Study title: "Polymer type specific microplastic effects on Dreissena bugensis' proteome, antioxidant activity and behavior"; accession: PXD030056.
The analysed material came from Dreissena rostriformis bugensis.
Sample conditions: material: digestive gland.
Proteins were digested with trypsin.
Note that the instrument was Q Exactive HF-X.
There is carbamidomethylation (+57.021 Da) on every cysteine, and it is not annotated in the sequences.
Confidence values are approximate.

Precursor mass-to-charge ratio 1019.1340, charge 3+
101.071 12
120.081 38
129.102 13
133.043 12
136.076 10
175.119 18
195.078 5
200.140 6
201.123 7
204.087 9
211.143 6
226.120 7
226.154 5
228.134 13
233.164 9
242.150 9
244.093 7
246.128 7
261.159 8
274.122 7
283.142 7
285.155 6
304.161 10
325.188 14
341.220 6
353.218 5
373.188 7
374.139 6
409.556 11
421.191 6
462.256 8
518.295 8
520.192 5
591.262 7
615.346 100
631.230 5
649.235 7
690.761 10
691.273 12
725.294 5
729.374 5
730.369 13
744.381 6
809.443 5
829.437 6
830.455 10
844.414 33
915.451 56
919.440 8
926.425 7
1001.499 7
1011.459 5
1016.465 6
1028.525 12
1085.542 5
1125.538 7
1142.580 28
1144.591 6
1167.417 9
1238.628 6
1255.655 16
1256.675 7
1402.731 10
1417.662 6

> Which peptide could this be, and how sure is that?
{"QDFEENGSMENVCLFLNLANDPTIER": "99%"}

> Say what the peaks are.
ion	m/z
a1	101.071
F immonium	120.081
C(cam) immonium	133.043
y1	175.119
LN-CO internal	200.140
LN internal	228.134
LF-CO internal	233.164
b2	244.093
CL-CO internal	246.128
LF internal	261.159
CL internal	274.122
y2	304.161
LNL internal	341.220
VCL internal	373.188
b3-NH3	374.139
CLF internal	421.191
y4	518.295
y5	615.346
b5-H2O	631.230
b5	649.235
y6	730.369
y7	844.414
y8	915.451
y9	1028.525
y10-NH3	1125.538
y10	1142.580
b10	1167.417
y11-NH3	1238.628
y11	1255.655
y12	1402.731

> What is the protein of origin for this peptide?
Vacuolar proton pump subunit B (DPMN_165853, A0A9D4EXM6, Dreissena polymorpha), residues 239 to 264.

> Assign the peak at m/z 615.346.
m/z 615.346 is due to y5, that is, the last 5 residues (PTIER), charge 1+.